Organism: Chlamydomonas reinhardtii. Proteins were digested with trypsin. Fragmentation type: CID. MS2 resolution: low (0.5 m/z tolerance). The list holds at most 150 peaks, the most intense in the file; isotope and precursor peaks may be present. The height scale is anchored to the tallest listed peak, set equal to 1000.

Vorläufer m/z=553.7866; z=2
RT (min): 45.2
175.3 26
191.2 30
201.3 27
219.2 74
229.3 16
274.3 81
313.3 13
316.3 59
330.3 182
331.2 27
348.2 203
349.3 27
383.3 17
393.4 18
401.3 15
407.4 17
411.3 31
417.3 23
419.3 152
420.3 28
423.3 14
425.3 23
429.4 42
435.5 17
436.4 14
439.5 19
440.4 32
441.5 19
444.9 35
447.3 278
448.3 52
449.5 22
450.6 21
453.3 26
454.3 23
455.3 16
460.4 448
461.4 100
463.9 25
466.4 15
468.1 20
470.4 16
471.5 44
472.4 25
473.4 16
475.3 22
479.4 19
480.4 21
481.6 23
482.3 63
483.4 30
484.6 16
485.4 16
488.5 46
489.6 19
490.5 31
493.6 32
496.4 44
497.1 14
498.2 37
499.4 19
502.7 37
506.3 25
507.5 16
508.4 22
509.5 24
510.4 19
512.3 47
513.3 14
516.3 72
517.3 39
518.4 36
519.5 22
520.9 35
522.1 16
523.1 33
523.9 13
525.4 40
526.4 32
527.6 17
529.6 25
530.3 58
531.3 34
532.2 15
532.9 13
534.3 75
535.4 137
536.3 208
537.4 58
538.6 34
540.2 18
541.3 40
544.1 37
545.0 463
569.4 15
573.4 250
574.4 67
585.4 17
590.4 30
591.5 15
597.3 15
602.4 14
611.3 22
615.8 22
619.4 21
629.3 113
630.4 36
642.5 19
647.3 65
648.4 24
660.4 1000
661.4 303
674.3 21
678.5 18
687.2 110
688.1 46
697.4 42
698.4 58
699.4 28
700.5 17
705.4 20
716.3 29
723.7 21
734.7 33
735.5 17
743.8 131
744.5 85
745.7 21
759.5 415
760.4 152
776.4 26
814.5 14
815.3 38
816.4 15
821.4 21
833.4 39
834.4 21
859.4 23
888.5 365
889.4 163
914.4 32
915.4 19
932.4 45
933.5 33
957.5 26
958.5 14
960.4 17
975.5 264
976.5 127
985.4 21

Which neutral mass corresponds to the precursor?
By the relation M = (m/z − 1.00728) × 2, M is 1105.559 Da.

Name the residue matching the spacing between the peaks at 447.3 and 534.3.
Delta = 87.0; match: serine (S) (residue mass 87.0).

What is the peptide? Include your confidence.
MSEVSIWVR
How sure: 0.99

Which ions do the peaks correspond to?
y(1): 175.3
y(2): 274.3
y(3): 460.4
y(4): 573.4
y(5): 660.4
y(6): 759.5
y(7): 888.5
y(8): 975.5
b(2): 219.2
b(3): 348.2
b(4): 447.3
b(5): 534.3
b(6): 647.3
b(3)-H2O: 330.3
b(5)-H2O: 516.3
b(6)-H2O: 629.3
a(2): 191.2
parent-H2O^2: 545.0
b(4) isotope: 448.3
y(3) isotope: 461.4
y(4) isotope: 574.4
b(6)-H2O isotope: 630.4
b(6) isotope: 648.4
y(5) isotope: 661.4
y(6) isotope: 760.4
y(7) isotope: 889.4
y(8) isotope: 976.5

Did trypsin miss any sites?
There are none.

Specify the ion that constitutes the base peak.
The peak at m/z 660.4 comes from y(5), that is, the last 5 residues (SIWVR), charge 1+.

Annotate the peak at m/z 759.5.
The peak at m/z 759.5 is the ion y(6), which here means the last 6 residues (VSIWVR), charge 1+.

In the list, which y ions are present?
y1, y2, y3, y4, y5, y6, y7 and y8.